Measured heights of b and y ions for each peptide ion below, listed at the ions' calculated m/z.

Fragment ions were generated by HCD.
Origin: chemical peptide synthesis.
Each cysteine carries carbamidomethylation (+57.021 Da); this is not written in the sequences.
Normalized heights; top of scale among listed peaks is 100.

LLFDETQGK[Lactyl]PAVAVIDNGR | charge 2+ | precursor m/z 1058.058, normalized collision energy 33
175.1190, 5 y1
227.1754, 10 b2
232.1404, 3 y2
346.1833, 25 y3
374.2438, 1 b3
461.2103, 9 y4
489.2708, 3 b4
574.2944, 10 y5
618.3134, 2 b5
673.3628, 9 y6
719.3610, 1 b6
744.3999, 18 y7
843.4683, 6 y8
847.4196, 2 b7
904.4411, 3 b8
914.5054, 3 y9
1011.5582, 100 y10
1104.5571, 2 b9
1211.6743, 8 y11
1268.6957, 31 y12
1396.7543, 9 y13
1497.8020, 10 y14
1626.8446, 2 y15
1741.8715, 3 y16

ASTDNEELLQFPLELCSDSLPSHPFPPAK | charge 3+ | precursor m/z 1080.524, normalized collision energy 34
147.1128, 34 y1
159.0764, 4 b2
280.1656, 5 y5++
315.2027, 17 y3
397.2214, 8 y7++
412.2554, 100 y4
618.2366, 7 b6
656.3766, 40 y6
860.3632, 14 b8
973.4473, 5 b9
977.5203, 62 y9
996.4984, 16 y18++
1070.0326, 11 y19++
1090.6044, 6 y10
1177.6365, 13 y11
1248.5742, 7 b11
1292.6633, 10 y12
1379.6954, 23 y13
1539.7261, 27 y14
1652.8101, 13 y15
1781.8527, 6 y16
1991.9895, 7 y18

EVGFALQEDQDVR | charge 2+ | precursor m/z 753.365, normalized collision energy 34
175.1190, 27 y1
229.1183, 15 b2
274.1874, 82 y2
286.1397, 19 b3
389.2143, 12 y3
433.2082, 4 b4
445.2041, 2 y7++
504.2453, 4 b5
517.2729, 34 y4
632.2998, 28 y5
761.3424, 59 y6
889.4010, 89 y7
1002.4850, 100 y8
1073.5222, 99 y9
1220.5906, 13 y10
1277.6121, 58 y11
1376.6804, 1 y12

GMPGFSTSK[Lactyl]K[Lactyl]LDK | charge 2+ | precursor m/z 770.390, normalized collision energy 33
147.1128, 21 y1
189.0692, 4 b2
262.1397, 16 y2
375.2238, 13 y3
575.3399, 19 y4
676.3588, 100 y11++
775.4560, 9 y5
862.4880, 26 y6
963.5357, 35 y7
1050.5677, 61 y8
1197.6361, 28 y9
1254.6576, 57 y10
1351.7103, 24 y11

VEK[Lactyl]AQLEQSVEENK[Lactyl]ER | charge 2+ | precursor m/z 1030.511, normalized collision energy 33
175.1190, 39 y1
229.1183, 13 b2
304.1616, 13 y2
429.2344, 100 b3
500.2715, 22 b4
618.3206, 35 y4
628.3301, 20 b5
747.3632, 24 y5
876.4058, 63 y6
975.4742, 29 y7
1062.5062, 71 y8
1190.5648, 81 y9
1319.6074, 99 y10
1432.6914, 76 y11
1560.7500, 24 y12
1631.7871, 37 y13